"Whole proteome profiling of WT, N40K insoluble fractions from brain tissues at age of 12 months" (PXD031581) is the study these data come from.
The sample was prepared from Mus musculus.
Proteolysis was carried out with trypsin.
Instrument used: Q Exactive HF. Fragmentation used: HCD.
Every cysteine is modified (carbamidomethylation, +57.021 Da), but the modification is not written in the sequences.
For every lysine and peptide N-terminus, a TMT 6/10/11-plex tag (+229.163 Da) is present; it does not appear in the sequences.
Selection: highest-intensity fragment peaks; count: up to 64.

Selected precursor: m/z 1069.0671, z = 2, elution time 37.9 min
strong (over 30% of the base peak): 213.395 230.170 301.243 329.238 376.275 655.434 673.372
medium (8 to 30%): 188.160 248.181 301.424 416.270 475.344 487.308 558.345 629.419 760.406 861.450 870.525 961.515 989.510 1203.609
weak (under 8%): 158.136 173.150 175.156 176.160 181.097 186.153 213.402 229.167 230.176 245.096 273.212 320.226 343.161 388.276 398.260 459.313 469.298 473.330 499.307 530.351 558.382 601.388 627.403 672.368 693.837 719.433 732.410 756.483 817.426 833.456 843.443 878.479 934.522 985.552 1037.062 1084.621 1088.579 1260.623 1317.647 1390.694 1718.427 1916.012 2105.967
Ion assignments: 376.28 [y1 +K], 475.34 [y2 +V], 719.43 [y4 +PM(+15.99)], 934.52 [y7 +GGT], 329.24 [b1 +V], 416.27 [b2 +S], 487.31 [b3 +A], 558.35 [b4 +A], 673.37 [b5 +D], 760.41 [b6 +S], 861.45 [b7 +T], 989.51 [b8 +Q], 1088.58 [b9 +V], 1203.61 [b10 +D], 1260.62 [b11 +G], 1317.65 [b12 +G], 558.38 [y3-64], 655.43 [y4-64], 756.48 [y5-64], 870.53 [y7-64], 985.55 [y8-64], 1084.62 [y9-64], 398.26 [b2-18], 469.30 [b3-18], 843.44 [b7-18], 301.24 [a1], 388.28 [a2], 459.31 [a3], 530.35 [a4], 732.41 [a6], 833.46 [a7], 961.52 [a8], 1037.06 [parent-64^2], 245.10 [internal PM(+15.99)], 343.16 [internal QVD], 230.17 [whole tag]
Sequences that fit:
- VSAADSTQVDGGTPM(+15.99)VK (0.99)
Mods: oxidation on M15
Calculated monoisotopic mass: 2136.1138 Da
Precursor error: +2.7 ppm
Intensity explained: 79%
Bond coverage: 15 of 16
From protein: Band 4.1-like protein 1 (Epb41l1, Q9Z2H5)
Residues: 720-736
Precursor neutral mass: 2136.120 Da